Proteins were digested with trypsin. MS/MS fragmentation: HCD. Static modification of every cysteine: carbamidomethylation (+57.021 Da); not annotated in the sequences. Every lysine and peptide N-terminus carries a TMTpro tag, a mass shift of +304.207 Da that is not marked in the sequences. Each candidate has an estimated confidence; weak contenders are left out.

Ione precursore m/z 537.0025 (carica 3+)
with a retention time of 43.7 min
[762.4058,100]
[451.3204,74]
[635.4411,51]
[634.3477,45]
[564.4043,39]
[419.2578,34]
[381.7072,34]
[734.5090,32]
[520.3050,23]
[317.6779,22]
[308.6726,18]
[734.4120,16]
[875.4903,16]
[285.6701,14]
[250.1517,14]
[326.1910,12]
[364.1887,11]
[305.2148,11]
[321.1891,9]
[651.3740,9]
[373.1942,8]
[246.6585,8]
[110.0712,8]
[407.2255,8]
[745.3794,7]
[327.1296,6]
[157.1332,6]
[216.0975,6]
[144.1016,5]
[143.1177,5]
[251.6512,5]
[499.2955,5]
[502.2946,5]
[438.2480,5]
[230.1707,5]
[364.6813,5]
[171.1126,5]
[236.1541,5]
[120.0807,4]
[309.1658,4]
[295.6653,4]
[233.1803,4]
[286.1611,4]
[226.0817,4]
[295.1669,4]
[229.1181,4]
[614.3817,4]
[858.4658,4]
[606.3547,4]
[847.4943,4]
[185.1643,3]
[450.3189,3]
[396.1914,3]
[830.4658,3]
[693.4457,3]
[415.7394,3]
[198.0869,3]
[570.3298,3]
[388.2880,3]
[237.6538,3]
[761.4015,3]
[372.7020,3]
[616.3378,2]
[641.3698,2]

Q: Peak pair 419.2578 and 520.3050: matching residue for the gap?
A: Gap: 101.0472 | Match: threonine (T) | Residue mass: 101.0477

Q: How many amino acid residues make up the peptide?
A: The peptide has 9 residues.

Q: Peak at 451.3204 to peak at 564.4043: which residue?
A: Peak-to-peak difference 113.0839; matches leucine or isoleucine (L/I), residue mass 113.0841.

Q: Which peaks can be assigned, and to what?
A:
  451.3204 y1+ +K
  564.4043 y2+ +I
  635.4411 y3+ +A
  734.5090 y4+ +V
  419.2578 b1+ +N
  520.3050 b2+ +T
  634.3477 b3+ +N
  762.4058 b4+ +Q
  875.4903 b5+ +I
  502.2946 b2-H2O+
  616.3378 b3-H2O+
  745.3794 b4-NH3+
  858.4658 b5-NH3+
  606.3547 a3+
  734.4120 a4+
  847.4943 a5+
  143.1177 VA-CO internal
  171.1126 VA internal
  198.0869 TN-H2O internal
  216.0975 TN internal
  305.2148 tag ion

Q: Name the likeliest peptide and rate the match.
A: {"NTNQIVAIK": "99%"}